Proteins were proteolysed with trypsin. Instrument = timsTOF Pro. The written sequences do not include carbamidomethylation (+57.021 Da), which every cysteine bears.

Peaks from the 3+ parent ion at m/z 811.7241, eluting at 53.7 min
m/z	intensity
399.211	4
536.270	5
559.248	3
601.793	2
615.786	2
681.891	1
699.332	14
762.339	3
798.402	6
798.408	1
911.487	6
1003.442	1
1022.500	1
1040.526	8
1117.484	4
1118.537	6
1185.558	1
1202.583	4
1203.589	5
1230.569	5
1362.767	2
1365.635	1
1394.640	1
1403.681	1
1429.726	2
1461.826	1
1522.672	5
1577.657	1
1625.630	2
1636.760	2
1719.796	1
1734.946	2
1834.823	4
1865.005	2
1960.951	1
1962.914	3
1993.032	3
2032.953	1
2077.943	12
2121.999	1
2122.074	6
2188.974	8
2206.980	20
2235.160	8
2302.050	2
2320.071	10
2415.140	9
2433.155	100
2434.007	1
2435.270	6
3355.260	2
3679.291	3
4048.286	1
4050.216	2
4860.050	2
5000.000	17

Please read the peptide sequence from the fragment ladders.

Precursor m/z = 811.7241, charge = 3+, neutral mass = 2432.150 Da.

The y ladder begins at 19.018 (water plus a proton) and is read from the C-terminus:
y? 399.211: +380.193 = residues left unassigned
y? 536.270: +137.059 = H
y? 699.332: +163.062 = Y
y? 798.402: +99.070 = V
y? 911.487: +113.085 = L/I
y? 1040.526: +129.039 = E
y? 1203.589: +163.063 = Y
y? 1719.796: +516.207 = residues left unassigned
y? 1834.823: +115.027 = D
y? 1962.914: +128.091 = K
y? 2077.943: +115.029 = D
y? 2206.980: +129.037 = E
y? 2320.071: +113.091 = L/I
Subtracting the last y ion from MH+: 113.09 = L/I

b series, N-terminal end first, starting from the mass of a proton (1.007):
b? 1003.442: +1002.435 = residues left unassigned
b? 1117.484: +114.042 = N
b? 1230.569: +113.085 = L/I
b? 1522.672: +292.103 = possibly E + Y

Given the precursor mass, the b ion at 1003.442 and the y ion at 1719.796 break bonds that are 289.07 apart: possibly C(+57.02) + E

Combined: LLEDKD[289.07]NLYELVYH[380.193]. These steps give only the mass of each gap. Any L could be I.

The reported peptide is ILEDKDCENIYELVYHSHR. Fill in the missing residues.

289.07: C(cam)E, 289.073 by calculation
380.193: SHR, 380.192 by calculation
Whole peptide: calculated 2432.143 Da, measured 2432.150.

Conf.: 99%
Fragment matches: 399.211 -> y3 | 536.270 -> y4 | 559.248 -> b9^2+ | 615.786 -> b10^2+ | 699.332 -> y5 | 798.402 -> y6 | 911.487 -> y7 | 1003.442 -> b8 | 1040.526 -> y8 | 1117.484 -> b9 | 1203.589 -> y9 | 1230.569 -> b10 | 1522.672 -> b12 | 1719.796 -> y13 | 1834.823 -> y14 | 1962.914 -> y15 | 2077.943 -> y16 | 2121.999 -> b17 | 2188.974 -> y17-H2O | 2206.980 -> y17 | 2302.050 -> y18-H2O | 2320.071 -> y18 | 2433.155 -> precursor